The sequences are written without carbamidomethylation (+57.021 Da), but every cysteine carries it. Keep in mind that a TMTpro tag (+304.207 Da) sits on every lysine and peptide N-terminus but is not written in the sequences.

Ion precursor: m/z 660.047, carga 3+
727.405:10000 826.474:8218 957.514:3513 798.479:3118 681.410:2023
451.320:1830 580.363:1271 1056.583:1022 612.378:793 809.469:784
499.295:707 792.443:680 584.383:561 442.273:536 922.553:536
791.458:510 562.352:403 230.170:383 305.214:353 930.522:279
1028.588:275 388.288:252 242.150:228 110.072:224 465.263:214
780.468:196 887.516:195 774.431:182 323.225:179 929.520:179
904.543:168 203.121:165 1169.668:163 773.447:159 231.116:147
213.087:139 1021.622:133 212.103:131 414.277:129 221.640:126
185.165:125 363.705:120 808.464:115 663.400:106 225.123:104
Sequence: HGIDVMVLQTEK (confident)
Modifications: only the fixed ones | Molecular formula: C75[13C]14H150N18[15N]4O25S | Theoretical neutral mass: 1977.1214 Da | Matched intensity: 94% | Bonds covered: 11 of 11 | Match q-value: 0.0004 | Source protein: Mth938 domain-containing protein (AAMDC, A0A9F2WJ97) | Protein positions: 46-57 | Observed mass: 1977.119 Da
Fragment assignments: [(727.405, "b4"), (826.474, "b5"), (957.514, "b6"), (798.479, "a5"), (681.410, "y3"), (451.320, "y1"), (580.363, "y2"), (1056.583, "b7"), (612.378, "b3"), (809.469, "y4"), (499.295, "b2"), (792.443, "y4-NH3"), (584.383, "a3"), (442.273, "b1"), (922.553, "y5"), (791.458, "y4-H2O"), (562.352, "y2-H2O"), (305.214, "tag ion"), (1028.588, "a7"), (242.150, "internal LQ"), (110.072, "immonium H"), (929.520, "a6"), (904.543, "y5-H2O"), (203.121, "internal VM-CO"), (1169.668, "b8"), (231.116, "internal VM"), (1021.622, "y6"), (414.277, "a1"), (221.640, "b1^2"), (808.464, "b5-H2O"), (663.400, "y3-H2O")]

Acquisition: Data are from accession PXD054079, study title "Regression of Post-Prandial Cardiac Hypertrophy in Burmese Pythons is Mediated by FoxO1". In terms of species, the sample is from Python bivittatus. The peptides result from digestion with trypsin. Run on Q Exactive HF-X. Note that fragments of known charge are reported as if singly charged.